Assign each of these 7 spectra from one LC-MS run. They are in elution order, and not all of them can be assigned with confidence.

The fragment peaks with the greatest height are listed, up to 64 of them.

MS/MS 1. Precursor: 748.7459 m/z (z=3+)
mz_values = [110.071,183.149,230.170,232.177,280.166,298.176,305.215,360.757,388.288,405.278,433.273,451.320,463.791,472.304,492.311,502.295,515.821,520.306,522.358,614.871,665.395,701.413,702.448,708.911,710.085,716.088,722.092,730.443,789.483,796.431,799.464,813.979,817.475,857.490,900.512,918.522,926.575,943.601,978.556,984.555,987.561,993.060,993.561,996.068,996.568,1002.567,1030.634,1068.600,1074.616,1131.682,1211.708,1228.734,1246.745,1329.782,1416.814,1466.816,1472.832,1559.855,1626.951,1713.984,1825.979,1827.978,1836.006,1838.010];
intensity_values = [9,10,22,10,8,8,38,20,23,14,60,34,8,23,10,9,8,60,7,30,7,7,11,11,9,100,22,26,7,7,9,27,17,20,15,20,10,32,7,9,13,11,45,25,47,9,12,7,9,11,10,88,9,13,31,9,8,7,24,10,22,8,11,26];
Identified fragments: y1 +K[TMTpro] = 451.320, y3^2 +LR = 360.757, b1 +[TMTpro]-Q = 433.273, b2 +S = 520.306, b4 +PI = 730.443, b5 +S = 817.475, b6 +T = 918.522, y6-H3PO4 = 943.601, y6-H3PO4^2 = 472.304, y7-H3PO4 = 1030.634, y7-H3PO4^2 = 515.821, y8-H3PO4 = 1131.682, y9-H3PO4 = 1228.734, y9-H3PO4^2 = 614.871, y10-H3PO4 = 1329.782, y10-H3PO4^2 = 665.395, y11-H3PO4 = 1416.814, y11-H3PO4^2 = 708.911, y13-H3PO4 = 1626.951, y13-H3PO4^2 = 813.979, y14-H3PO4 = 1713.984, y14-H3PO4^2 = 857.490, b2-H2O = 502.295, b5-H2O = 799.464, b6-H2O = 900.512, a1 = 405.278, a2 = 492.311, a4 = 702.448, a5 = 789.483, p-H3PO4^3 = 716.088, int. SPI-H2O = 280.166, int. SPI = 298.176, whole tag = 305.215
Assignment: [TMTpro]-QSPISTPTSPGS[Phospho]LRK[TMTpro] (0.98)
Molecular formula: C82[13C]14H165N22[15N]4O32P | Mass error: -0.6 ppm | Bond coverage: 7 of 14 | Source protein: Neuronal migration protein doublecortin (DCX, O43602) | Location: 331-345

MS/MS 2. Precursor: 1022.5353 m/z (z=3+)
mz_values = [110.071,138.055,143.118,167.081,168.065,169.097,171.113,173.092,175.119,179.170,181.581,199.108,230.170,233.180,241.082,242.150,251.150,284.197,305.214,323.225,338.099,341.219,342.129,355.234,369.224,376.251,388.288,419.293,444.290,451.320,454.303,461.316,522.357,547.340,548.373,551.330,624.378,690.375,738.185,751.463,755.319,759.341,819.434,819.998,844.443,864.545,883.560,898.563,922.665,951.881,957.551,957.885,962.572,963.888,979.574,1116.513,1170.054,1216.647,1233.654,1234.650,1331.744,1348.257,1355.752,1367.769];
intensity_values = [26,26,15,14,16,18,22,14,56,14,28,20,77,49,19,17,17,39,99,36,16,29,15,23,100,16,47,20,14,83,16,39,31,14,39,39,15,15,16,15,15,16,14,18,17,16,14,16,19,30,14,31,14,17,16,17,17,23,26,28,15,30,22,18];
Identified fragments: y1 +K[TMTpro] = 451.320, y2 +A = 522.357, y4 +TQ = 751.463, y5 +L = 864.545, y6 +D = 979.574, b1 +[TMTpro]-R = 461.316, b2 +Y = 624.378, b10-NH3^2 = 755.319, whole tag = 305.214
Assignment: [TMTpro]-RYPS[Phospho]SISSS[Phospho]PQK[TMTpro]DLTQAK[TMTpro] (0.15); [TMTpro]-RYPS[Phospho]SISS[Phospho]SPQK[TMTpro]DLTQAK[TMTpro] (0.10); [TMTpro]-RYPSS[Phospho]ISSS[Phospho]PQK[TMTpro]DLTQAK[TMTpro] (0.10); [TMTpro]-RYPS[Phospho]S[Phospho]ISSSPQK[TMTpro]DLTQAK[TMTpro] (0.10)
The doubt is over which residue is modified.

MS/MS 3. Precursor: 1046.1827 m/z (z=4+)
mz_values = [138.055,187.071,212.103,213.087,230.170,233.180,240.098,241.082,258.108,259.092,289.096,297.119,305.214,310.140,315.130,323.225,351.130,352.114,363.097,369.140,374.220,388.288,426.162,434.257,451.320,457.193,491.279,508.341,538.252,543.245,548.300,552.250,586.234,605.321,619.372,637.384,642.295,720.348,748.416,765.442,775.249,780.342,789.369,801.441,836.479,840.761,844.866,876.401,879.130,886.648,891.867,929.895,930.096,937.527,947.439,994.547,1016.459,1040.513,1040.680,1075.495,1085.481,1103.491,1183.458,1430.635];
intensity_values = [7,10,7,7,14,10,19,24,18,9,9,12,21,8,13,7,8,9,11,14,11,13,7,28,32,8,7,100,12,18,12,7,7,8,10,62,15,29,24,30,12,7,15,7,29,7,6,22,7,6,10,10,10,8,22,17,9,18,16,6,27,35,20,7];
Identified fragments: y1 +K[TMTpro] = 451.320, y2 +G = 508.341, y3 +E = 637.384, y4 +Q = 765.442, y5 +A = 836.479, y6 +T = 937.527, y7 +G = 994.547, b1 +[TMTpro]-E = 434.257, b2 +G = 491.279, b3 +G = 548.300, b4 +G = 605.321, b5 +D = 720.348, y3-H2O = 619.372, y4-NH3 = 748.416, y4-H2O^2 = 374.220, b6-H3PO4 = 789.369, b7-H3PO4 = 876.401, b8-H3PO4 = 947.439, int. GE = 187.071, int. EQ-H2O = 240.098, int. EE-H2O = 241.082, int. EQ = 258.108, int. EE = 259.092, int. GAC[Carbamidomethyl] = 289.096, int. EQG-H2O = 297.119, int. EQG = 315.130, int. C[Carbamidomethyl]SD = 363.097, int. PTEE = 457.193, int. PTEEE = 586.234, whole tag = 305.214
Assignment: [TMTpro]-EGGGDS[Phospho]SASS[Phospho]PTEEEQEQGEIGAC[Carbamidomethyl]SDEGTAQEGK[TMTpro] (0.25); [TMTpro]-EGGGDSSAS[Phospho]S[Phospho]PTEEEQEQGEIGAC[Carbamidomethyl]SDEGTAQEGK[TMTpro] (0.15); [TMTpro]-EGGGDSS[Phospho]ASS[Phospho]PTEEEQEQGEIGAC[Carbamidomethyl]SDEGTAQEGK[TMTpro] (0.15); [TMTpro]-EGGGDSSASS[Phospho]PTEEEQEQGEIGAC[Carbamidomethyl]S[Phospho]DEGTAQEGK[TMTpro] (0.10)
The doubt is over which residue is modified.

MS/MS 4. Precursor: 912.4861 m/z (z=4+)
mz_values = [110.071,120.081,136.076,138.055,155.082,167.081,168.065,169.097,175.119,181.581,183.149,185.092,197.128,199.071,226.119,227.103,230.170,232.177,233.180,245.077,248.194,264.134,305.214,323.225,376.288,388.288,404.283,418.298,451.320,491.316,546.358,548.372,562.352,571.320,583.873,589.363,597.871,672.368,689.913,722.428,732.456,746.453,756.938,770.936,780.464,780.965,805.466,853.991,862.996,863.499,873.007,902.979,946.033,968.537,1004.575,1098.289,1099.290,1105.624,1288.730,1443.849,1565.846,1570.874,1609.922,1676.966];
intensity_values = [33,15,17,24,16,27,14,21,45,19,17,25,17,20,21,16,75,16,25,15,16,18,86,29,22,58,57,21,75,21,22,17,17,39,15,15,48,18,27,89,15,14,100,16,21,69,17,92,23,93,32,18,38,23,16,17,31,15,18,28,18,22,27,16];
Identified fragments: y1 +R = 175.119, y5 = 571.320, y6 +T = 672.368, y10 = 1443.849, y10^2 = 722.428, y13^2 +PPS[Phospho] = 902.979, b1 +[TMTpro]-V = 404.283, b2 +S = 491.316, b6^2 = 597.871, b8^2 +PS = 689.913, b9^2 +L = 746.453, y11-H3PO4^2 = 756.938, y12-H3PO4 = 1609.922, y12-H3PO4^2 = 805.466, y13-H3PO4^2 = 853.991, y15-H3PO4^2 = 946.033, b6-NH3^2 = 589.363, b10-H3PO4^2 = 780.965, b12-H3PO4^2 = 873.007, a1 = 376.288, int. SP-H2O = 167.081, int. SP = 185.092, int. EK[TMTpro] = 562.352, whole tag = 305.214
Assignment: [TMTpro]-VSPSK[TMTpro]SPSLS[Phospho]PSPPS[Phospho]PLEK[TMTpro]TPLGER (0.95)
Molecular formula: C137[13C]21H265N33[15N]6O53P2 | Mass error: -2.4 ppm | Bond coverage: 10 of 24 | Source protein: Microtubule-associated protein 1B (MAP1B, P46821) | Location: 1251-1275

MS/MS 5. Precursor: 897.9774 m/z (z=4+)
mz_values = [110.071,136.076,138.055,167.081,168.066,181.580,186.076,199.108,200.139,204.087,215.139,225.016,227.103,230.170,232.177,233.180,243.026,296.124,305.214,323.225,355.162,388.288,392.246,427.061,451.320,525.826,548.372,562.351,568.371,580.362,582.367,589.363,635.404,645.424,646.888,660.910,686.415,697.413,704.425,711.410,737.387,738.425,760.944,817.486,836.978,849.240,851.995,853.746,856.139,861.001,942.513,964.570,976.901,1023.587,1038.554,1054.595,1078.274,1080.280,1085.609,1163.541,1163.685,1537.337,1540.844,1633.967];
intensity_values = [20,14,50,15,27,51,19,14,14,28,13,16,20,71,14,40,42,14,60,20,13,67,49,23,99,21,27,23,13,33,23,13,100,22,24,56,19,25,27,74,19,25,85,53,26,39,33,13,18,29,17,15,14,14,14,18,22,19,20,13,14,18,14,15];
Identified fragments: y1 +K[TMTpro] = 451.320, y3 +PS = 635.404, b1 +[TMTpro]-S = 392.246, b4^2 +PEK[TMTpro] = 525.826, b5^2 +I = 582.367, b6^2 +E = 646.888, b7^2 +E = 711.410, b8^2 +V = 760.944, b9 +L = 1633.967, b9^2 = 817.486, b10^2 +S = 861.001, y4-H3PO4 = 704.425, y7-H3PO4^2 = 660.910, b10-H2O^2 = 851.995, whole tag = 305.214
Assignment: [TMTpro]-SPEK[TMTpro]IEEVLSPEGS[Phospho]PSK[TMTpro]S[Phospho]PSK[TMTpro] (0.80); [TMTpro]-SPEK[TMTpro]IEEVLS[Phospho]PEGSPSK[TMTpro]S[Phospho]PSK[TMTpro] (0.15)
The doubt is over which residue is modified.
Source protein: Gamma-adducin (ADD3, Q9UEY8) | Location: 664-684

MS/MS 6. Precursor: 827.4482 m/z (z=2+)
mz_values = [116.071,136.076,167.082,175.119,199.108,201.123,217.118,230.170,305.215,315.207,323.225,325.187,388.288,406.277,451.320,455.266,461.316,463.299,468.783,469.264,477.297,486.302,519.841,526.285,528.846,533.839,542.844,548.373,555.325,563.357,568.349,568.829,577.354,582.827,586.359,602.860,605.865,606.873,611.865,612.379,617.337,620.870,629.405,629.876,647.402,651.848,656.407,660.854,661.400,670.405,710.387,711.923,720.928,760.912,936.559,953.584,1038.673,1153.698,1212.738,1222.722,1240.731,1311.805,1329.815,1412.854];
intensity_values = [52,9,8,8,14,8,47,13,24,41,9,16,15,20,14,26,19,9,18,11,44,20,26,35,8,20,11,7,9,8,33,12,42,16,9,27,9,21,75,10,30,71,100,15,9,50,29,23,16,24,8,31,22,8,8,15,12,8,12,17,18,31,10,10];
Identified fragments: y1 +P = 116.071, y2 +T = 217.118, b1 +[TMTpro]-R = 461.316, b6^2 = 526.285, b7^2 +L = 582.827, y2-H2O = 199.108, b3-H3PO4 = 629.405, b6-H3PO4 = 953.584, b6-H3PO4^2 = 477.297, b7-H3PO4^2 = 533.839, b8-H3PO4 = 1153.698, b8-H3PO4^2 = 577.354, b8-H2O^2 = 617.337, b9-H3PO4 = 1240.731, b9-H3PO4^2 = 620.870, b9-H2O^2 = 660.854, b10-H3PO4^2 = 670.405, b10-H2O^2 = 710.387, b11-H3PO4^2 = 720.928, b11-H2O^2 = 760.912, int. LS = 201.123, int. PLN = 325.187, whole tag = 305.215
Assignment: [TMTpro]-RVS[Phospho]PLNLSSVTP (0.99)
Molecular formula: C63[13C]7H122N17[15N]2O24P | Mass error: -0.3 ppm | Bond coverage: 5 of 11 | Source protein: Cell division cycle protein 23 homolog (CDC23, Q9UJX2) | Location: 586-597

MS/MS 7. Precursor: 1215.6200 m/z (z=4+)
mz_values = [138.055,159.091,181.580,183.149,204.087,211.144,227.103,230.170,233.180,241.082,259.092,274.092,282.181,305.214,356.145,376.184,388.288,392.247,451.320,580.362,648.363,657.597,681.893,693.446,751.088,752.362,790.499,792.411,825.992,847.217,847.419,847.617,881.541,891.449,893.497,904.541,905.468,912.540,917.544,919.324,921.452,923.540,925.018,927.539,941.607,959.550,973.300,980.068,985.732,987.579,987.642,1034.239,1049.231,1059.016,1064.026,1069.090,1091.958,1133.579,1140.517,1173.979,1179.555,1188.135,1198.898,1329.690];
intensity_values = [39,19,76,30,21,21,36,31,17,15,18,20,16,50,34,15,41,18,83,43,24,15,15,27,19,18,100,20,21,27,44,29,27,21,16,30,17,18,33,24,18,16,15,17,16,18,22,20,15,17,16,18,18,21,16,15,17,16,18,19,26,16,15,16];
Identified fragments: y1 +K[TMTpro] = 451.320, y2 +E = 580.362, y3 +L = 693.446, y4 +P = 790.499, y5 +N = 904.541, b1 +[TMTpro]-S = 392.247, b4 +AGQ = 648.363, b6 +EN = 891.449, b8 +LE = 1133.579, y6-CH4SO = 987.579, b10-H2O = 1329.690, b12-H3PO4^2 = 925.018, b17-H3PO4^2 = 1188.135, int. APL = 282.181, int. PEE = 356.145, Imm-W = 159.091, whole tag = 305.214
Assignment: [TMTpro]-SAGQENLETLK[TMTpro]S[Phospho]PETQAPLWTPEEINQGAM[Oxidation]NPLEK[TMTpro] (0.70); [TMTpro]-SAGQENLET[Phospho]LK[TMTpro]SPETQAPLWTPEEINQGAM[Oxidation]NPLEK[TMTpro] (0.15)
The doubt is over which residue is modified.
Source protein: Nestin (NES, P48681) | Location: 831-865

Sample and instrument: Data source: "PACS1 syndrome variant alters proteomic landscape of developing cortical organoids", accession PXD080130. The sample is from Homo sapiens. Sample details: material: cortical organoids. The protein sample was treated with trypsin for digestion. For these measurements the instrument was Orbitrap Fusion Lumos and fragmentation was done by HCD.